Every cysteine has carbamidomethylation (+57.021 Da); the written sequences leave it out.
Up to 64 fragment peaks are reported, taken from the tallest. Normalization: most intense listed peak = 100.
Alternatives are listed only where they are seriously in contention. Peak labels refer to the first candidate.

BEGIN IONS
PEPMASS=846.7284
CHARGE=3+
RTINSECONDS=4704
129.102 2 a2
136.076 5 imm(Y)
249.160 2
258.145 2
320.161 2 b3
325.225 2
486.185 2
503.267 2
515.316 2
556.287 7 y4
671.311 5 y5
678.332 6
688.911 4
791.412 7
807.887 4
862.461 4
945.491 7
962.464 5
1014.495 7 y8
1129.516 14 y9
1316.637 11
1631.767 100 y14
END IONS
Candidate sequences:
* GVYLEDETPGYGKDTLEDFFSR - 90%
Modified residues: none
Chemical formula: C114H164N26O40
Calculated monoisotopic mass: 2537.1598 Da
Precursor mass error: +1.4 ppm
Bonds covered: 6 of 21
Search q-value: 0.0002
From protein: Divinyl chlorophyllide a 8-vinyl-reductase, chloroplastic (CHLRE_01g042800v5, A8HMQ3)
Location: 374-395
Residues whose order the peaks leave open: G1-Y3, L4-T8, P9-K13, T15-E17, F19-R22

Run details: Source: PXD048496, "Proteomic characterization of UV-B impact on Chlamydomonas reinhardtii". Sample from Chlamydomonas reinhardtii. Conditions of this sample: material: cells, membrane-enriched pellet; treatment: UV-B; time: 16 h; medium: High Salt Medium. Digestion: trypsin. Spectra from Q Exactive HF.